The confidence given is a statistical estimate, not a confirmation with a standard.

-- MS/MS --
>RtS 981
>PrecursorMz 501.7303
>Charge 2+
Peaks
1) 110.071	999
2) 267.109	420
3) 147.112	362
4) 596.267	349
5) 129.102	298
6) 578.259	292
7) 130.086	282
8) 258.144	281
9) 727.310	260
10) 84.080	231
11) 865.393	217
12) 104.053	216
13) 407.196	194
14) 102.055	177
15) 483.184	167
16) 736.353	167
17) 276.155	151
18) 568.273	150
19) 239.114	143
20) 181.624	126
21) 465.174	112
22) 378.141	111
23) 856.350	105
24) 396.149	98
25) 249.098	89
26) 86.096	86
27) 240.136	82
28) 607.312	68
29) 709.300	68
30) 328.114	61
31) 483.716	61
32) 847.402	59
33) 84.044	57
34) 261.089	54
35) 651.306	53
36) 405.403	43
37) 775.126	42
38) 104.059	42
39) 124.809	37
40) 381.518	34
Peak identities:
84.044,immonium E-H2O
84.080,immonium K-NH3
86.096,immonium L/I
102.055,immonium E
104.053,immonium M
110.071,immonium H
129.102,y1-H2O
130.086,y1-NH3
147.112,y1
239.114,a2
249.098,b2-H2O
258.144,y2-H2O
261.089,int ME
267.109,b2
276.155,y2
378.141,b3-H2O
396.149,b3
407.196,y3
465.174,b4-H2O
483.184,b4
568.273,a5
578.259,b5-H2O
596.267,b5
607.312,y5
709.300,b6-H2O
727.310,b6
736.353,y6
856.350,b7
865.393,y7
Ranking:
1. HEESIMEK | 0.99
PTMs: none | Molecular formula: C41H67N11O16S | Theoretical neutral mass: 1001.4488 Da | Precursor error: -2.7 ppm | Matched intensity: 91% | Backbone bonds with an ion: 7 of 7 | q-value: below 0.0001 | Residues the ladder does not order: none

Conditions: Taxonomy: Arabidopsis thaliana. Sample details: genotype: DCS2 overexpression (YFP tag); treatment: immunoprecipitation bait DCS2 (YFP tag). Proteins were subjected to digestion with trypsin. Instrument used: Orbitrap Fusion. Fragmentation used: HCD.